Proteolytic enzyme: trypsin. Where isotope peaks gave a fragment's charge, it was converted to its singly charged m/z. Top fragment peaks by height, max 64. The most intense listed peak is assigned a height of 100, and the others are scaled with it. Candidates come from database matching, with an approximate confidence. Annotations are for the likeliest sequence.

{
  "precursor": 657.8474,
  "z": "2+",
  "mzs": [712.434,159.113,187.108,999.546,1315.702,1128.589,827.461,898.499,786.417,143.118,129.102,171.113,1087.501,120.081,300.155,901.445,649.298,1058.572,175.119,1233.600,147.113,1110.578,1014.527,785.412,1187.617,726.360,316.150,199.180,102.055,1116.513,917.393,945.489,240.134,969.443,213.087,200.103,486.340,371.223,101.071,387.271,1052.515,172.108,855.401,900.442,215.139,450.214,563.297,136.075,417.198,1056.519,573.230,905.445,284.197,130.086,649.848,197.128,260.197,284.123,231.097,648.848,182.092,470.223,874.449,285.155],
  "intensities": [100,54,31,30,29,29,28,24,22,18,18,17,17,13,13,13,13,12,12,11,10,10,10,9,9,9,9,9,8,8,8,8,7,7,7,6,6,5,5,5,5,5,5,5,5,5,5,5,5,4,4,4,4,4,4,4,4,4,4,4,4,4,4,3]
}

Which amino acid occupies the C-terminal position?
Residue: arginine (R).

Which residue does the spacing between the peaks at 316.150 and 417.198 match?
The gap amounts to 101.048; the matching residue is threonine (T) at residue mass 101.048.

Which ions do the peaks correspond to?
712.434: y6, 159.113: a2, 187.108: b2, 999.546: y9, 1128.589: y10, 827.461: y7, 898.499: y8, 175.119: y1, 1110.578: y10-18, 316.150: b3, 102.055: imm E, 213.087: DP internal, 486.340: y4, 387.271: y3, 417.198: b4, 284.123: ADP internal, 231.097: ET internal, 648.848: parent-18(2+), 470.223: b5-18

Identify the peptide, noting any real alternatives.
* SVETADPEVLVR (0.99)

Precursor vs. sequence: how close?
Referenced to the computed m/z of 657.8486, the error is -1.9 ppm.

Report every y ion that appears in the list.
y1, y3, y4, y6, y7, y8, y9 and y10.

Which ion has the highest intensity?
m/z: 712.434 | Ion: y6 | Description: the last 6 residues (PEVLVR), charge 1+

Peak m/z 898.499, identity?
m/z: 898.499 | Ion: y8 | Description: the last 8 residues (ADPEVLVR), charge 1+